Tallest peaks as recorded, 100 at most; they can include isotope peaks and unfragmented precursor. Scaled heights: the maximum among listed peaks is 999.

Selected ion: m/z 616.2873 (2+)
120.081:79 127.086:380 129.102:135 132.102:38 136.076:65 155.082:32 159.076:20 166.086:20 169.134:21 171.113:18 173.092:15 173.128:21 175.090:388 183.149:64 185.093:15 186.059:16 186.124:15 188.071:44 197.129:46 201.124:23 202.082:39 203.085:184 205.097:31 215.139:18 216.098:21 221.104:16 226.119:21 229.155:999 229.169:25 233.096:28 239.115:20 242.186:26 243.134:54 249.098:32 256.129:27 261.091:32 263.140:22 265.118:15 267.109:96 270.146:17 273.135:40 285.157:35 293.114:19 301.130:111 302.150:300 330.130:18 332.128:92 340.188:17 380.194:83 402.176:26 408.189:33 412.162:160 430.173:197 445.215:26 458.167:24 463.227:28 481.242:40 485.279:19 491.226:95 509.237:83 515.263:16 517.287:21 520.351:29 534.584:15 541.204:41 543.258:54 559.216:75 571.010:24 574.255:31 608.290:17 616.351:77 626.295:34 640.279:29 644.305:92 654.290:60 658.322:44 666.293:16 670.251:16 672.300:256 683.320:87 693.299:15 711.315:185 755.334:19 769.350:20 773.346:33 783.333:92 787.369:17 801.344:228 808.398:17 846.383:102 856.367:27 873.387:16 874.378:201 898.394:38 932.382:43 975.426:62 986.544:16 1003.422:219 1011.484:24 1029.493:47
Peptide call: AMELEHYEPI (99%)
Formula: C55H82N12O18S
Monoisotopic mass: 1230.5591 Da
Bond coverage: 8 of 9
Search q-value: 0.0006
Protein match: Multifunctional fusion protein (alh-6, G5EC31)
Position in protein: 177-186
Protein's organism: Caenorhabditis elegans
Specificity: one end was not made by the enzyme
Order taken from the database: A1-M2
Labelled peaks:
132.102  y1
229.155  y2
658.322  y5
787.369  y6
1029.493  y8
203.085  b2
332.128  b3
445.215  b4
574.255  b5
711.315  b6
874.378  b7
1003.422  b8
340.188  y3-H2O
769.350  y6-H2O
1011.484  y8-H2O
693.299  b6-H2O
856.367  b7-H2O
175.090  a2
683.320  a6
846.383  a7
975.426  a8
380.194  int LEH
412.162  int EHY-H2O
430.173  int EHY
509.237  int ELEH
543.258  int LEHY
559.216  int EHYE
136.076  imm(Y)

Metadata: The origin of the sample is Caenorhabditis elegans. Experimental condition: strain: syp-4::ha(ie29); gfp::cosa-1(meIs8); genotype: HA-tagged SYP-4, GFP-tagged COSA-1; material: meiotic nuclei from germline; time: young adult (48 hours after L1); medium: peptone-enriched nematode growth medium with E. coli OP50; treatment: bait: anti-HA antibody (SYP-4::HA); extract: anti-HA immunoprecipitation, in-gel digestion. Protease: chymotrypsin.